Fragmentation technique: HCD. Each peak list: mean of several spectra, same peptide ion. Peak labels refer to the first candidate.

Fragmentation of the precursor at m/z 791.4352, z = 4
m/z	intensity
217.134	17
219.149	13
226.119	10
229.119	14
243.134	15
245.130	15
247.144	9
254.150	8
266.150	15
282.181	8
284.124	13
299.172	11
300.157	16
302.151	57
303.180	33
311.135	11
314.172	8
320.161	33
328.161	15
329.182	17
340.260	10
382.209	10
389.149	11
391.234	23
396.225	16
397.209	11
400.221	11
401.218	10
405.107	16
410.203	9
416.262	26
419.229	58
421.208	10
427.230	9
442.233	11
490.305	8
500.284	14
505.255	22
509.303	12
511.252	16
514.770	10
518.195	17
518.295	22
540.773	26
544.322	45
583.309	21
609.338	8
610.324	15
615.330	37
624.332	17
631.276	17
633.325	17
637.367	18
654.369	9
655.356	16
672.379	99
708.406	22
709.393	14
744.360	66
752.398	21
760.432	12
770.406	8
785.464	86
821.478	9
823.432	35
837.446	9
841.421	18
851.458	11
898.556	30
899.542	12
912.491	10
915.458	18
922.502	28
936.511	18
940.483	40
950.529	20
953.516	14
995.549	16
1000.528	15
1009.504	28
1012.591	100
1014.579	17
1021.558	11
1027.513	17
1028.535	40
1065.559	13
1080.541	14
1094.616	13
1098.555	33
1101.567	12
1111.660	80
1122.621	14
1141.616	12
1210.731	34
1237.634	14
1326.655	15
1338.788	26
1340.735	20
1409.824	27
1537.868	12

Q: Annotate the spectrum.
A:
mz,ion
229.119,internal-LD
299.172,internal-AQV
300.157,internal-ALD
303.180,y2
328.161,internal-QAQ
329.182,internal-SIQ
340.260,b3
389.149,internal-IC(+57.02)D
400.221,internal-SIQA
405.107,internal-C(+57.02)DE
416.262,y3
427.230,internal-QAQV
518.195,internal-IC(+57.02)DE
544.322,y4
583.309,internal-PVSALD
655.356,y5-NH3
672.379,y5
744.360,b6
785.464,y6
841.421,b7
898.556,y7
912.491,a8
940.483,b8
1009.504,b9-H2O
1012.591,y8
1027.513,b9
1080.541,b10-H2O
1098.555,b10
1111.660,y9
1210.731,y10
1326.655,b12
1338.788,y11
1409.824,y12
1537.868,y13

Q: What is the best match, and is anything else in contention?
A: LIIC(+57.02)DEPVSALDVSIQAQVVNLLQQLQR
Estimated probability: 99%

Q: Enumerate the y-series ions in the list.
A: y2, y3, y4, y5, y6, y7, y8, y9, y10, y11, y12 and y13.

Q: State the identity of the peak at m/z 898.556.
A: Ion: y7. m/z: 898.556. Corresponds to the last 7 residues (LLQQLQR), charge 1+.